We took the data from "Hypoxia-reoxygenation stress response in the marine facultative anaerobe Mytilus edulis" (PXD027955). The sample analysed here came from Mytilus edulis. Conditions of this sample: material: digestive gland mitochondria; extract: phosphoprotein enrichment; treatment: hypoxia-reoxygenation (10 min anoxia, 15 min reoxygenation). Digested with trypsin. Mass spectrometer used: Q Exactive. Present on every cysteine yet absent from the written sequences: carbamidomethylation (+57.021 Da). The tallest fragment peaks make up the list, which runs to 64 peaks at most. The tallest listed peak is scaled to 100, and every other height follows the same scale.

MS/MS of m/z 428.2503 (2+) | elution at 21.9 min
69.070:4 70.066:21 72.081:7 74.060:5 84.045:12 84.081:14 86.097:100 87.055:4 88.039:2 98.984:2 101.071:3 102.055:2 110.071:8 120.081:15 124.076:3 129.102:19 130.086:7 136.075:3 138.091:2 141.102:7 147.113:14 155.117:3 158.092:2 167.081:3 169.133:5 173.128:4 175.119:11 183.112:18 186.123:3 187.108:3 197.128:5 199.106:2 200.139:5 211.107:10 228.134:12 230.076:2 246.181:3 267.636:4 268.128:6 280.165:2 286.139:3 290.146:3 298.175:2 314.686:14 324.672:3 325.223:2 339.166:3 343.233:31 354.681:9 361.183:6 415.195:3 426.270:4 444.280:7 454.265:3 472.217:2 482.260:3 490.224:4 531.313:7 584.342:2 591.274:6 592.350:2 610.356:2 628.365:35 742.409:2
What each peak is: 147.113: y1+ | 246.181: y2+ | 343.233: y3+ | 444.280: y4+ | 531.313: y5+ | 628.365: y6+ | 314.686: y6++ | 742.409: y7+ | 228.134: b2+ | 129.102: y1-H2O+ | 130.086: y1-NH3+ | 325.223: y3-H2O+ | 426.270: y4-H2O+ | 610.356: y6-H2O+ | 211.107: b2-NH3+ | 200.139: a2+ | 169.133: internal-PV-CO | 197.128: internal-PV | 199.106: internal-TP | 268.128: internal-PST-H2O | 280.165: internal-TPV-H2O | 286.139: internal-PST | 298.175: internal-TPV | 482.260: internal-PSTPV | 70.066: immonium P | 72.081: immonium V | 74.060: immonium T | 84.081: immonium K-NH3 | 86.097: immonium L/I | 87.055: immonium N
Best candidate: INPSTPVK
Confidence: confident, 99%
Modifications: none | Bonds covered: 7 of 7 | Source protein: RAB1A (MEDL_18719, A0A8S3RBN7) | Taxon: Mytilus edulis